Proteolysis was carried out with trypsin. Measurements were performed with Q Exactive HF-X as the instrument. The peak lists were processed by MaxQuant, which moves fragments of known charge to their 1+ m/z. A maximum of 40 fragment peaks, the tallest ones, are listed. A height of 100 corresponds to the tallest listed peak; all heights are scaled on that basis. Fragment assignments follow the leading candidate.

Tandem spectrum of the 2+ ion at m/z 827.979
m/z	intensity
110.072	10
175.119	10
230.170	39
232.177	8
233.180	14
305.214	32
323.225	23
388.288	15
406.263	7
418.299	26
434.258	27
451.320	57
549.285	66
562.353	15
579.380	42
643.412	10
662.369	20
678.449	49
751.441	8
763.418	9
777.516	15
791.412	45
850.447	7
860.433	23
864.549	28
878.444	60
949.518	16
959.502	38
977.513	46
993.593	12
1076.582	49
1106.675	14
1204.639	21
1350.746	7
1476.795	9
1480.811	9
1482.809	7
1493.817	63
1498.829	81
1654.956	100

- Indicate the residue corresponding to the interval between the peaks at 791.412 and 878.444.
  The two peaks differ by 87.032; this matches serine (S), residue mass 87.032.

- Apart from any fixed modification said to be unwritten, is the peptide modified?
  Yes, report a TMTpro tag on the N-terminus and a TMTpro tag on K9.

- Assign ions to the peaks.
  451.320: y1 | 579.380: y2 | 678.449: y3 | 777.516: y4 | 864.549: y5 | 993.593: y6 | 1106.675: y7 | 434.258: b1 | 549.285: b2 | 662.369: b3 | 791.412: b4 | 878.444: b5 | 977.513: b6 | 1076.582: b7 | 1204.639: b8 | 562.353: y2-NH3 | 860.433: b5-H2O | 959.502: b6-H2O | 406.263: a1 | 763.418: a4 | 850.447: a5 | 949.518: a6 | 1654.956: prec | 305.214: tag ion

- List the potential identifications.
  #1 [+304.2071]-EDLESVVQK[+304.2071] | 99%

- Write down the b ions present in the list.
  b1, b2, b3, b4, b5, b6, b7 and b8.

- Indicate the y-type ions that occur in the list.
  y1, y2, y3, y4, y5, y6 and y7.

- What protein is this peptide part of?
  Rab proteins geranylgeranyltransferase component A 1 (CHM, P24386), residues 518 to 526.

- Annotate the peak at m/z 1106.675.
  Peak at m/z 1106.675, assigned y7: the last 7 residues (LESVVQK), charge 1+.